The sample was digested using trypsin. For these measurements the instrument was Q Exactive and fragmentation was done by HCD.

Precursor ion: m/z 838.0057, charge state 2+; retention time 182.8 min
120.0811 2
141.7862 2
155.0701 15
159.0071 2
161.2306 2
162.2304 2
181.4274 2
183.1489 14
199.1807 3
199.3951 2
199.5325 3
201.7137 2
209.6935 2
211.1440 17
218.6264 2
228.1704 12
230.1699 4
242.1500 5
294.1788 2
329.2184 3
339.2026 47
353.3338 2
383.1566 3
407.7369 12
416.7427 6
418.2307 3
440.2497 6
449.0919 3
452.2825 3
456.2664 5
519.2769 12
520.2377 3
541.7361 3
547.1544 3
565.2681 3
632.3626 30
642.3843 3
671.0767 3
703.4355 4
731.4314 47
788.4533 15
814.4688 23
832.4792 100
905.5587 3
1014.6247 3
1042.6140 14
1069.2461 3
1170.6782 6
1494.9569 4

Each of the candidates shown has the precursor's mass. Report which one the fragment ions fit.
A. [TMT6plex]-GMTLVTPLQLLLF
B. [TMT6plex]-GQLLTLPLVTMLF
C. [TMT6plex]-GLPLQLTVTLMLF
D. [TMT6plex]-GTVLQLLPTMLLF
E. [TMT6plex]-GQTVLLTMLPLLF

A
Totals of matched b and y ions: 7 for A, 0 for B, 0 for C, 0 for D and 0 for E.

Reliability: 0.99
Explained peaks: b2 (418.23); b3 (519.28); b4 (632.36); b5 (731.43); b6 (832.48); b8 (1042.61); b9 (1170.68); b6-H2O (814.47); a5 (703.44); a8 (1014.62); int PL-CO (183.15); int PL (211.14); int LQ (242.15); int PLQ (339.20); int TPLQ (440.25); int PLQL (452.28); F immonium (120.08); cleaved tag (230.17)